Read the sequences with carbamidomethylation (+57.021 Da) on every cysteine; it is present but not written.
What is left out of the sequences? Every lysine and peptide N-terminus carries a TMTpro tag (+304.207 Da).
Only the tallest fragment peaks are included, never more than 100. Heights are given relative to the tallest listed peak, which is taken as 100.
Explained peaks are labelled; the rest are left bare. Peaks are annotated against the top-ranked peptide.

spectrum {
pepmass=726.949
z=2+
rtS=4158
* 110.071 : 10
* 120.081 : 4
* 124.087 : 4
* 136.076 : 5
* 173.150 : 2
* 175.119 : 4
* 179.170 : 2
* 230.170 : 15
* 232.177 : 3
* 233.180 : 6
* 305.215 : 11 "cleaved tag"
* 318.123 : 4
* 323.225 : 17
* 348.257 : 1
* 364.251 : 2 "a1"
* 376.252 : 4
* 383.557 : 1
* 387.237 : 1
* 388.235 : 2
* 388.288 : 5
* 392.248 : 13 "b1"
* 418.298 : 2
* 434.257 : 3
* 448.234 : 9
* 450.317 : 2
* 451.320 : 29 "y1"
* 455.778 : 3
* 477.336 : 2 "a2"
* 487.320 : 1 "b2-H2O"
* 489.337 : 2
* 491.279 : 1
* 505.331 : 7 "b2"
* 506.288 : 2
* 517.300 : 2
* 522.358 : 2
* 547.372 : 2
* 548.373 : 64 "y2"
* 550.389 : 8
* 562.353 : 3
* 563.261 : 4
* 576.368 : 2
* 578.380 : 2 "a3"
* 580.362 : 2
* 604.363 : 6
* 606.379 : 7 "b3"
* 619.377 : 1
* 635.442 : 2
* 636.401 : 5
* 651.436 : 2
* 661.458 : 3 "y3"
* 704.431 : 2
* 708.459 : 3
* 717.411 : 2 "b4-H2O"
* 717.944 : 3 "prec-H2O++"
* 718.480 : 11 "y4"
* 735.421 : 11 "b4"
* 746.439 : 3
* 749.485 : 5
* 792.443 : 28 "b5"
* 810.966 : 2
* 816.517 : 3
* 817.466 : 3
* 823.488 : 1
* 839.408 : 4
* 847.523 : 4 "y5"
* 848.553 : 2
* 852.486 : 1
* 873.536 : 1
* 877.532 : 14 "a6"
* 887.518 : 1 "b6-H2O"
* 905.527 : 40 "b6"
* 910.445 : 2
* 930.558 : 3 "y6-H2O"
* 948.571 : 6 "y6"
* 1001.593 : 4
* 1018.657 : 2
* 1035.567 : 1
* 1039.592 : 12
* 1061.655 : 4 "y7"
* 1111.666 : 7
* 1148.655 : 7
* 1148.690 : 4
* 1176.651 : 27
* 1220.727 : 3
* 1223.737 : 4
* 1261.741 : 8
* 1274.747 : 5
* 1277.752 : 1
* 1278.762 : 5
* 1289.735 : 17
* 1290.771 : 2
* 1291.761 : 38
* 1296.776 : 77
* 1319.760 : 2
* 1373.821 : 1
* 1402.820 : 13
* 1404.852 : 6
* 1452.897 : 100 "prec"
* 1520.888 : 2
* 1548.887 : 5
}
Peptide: SLTEGLPK (confidence 0.99)
Calculated monoisotopic mass: 1451.8845 Da | Matched intensity: 46% | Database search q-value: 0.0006 | Cleavage: one end was not made by the enzyme

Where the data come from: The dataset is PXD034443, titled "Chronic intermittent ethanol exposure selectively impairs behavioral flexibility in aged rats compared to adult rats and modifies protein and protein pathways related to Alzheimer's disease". The material is from Rattus norvegicus. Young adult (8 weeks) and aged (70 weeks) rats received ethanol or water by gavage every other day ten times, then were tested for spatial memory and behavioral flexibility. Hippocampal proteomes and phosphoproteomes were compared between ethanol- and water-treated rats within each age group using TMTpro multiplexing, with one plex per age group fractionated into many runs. Conditions of this sample: material: hippocampus; time: young adult (8 weeks old at start); tmt mix: ethanol gavage and water gavage rats; fraction: 8. The digest was prepared with trypsin. The instrument used was Q Exactive HF.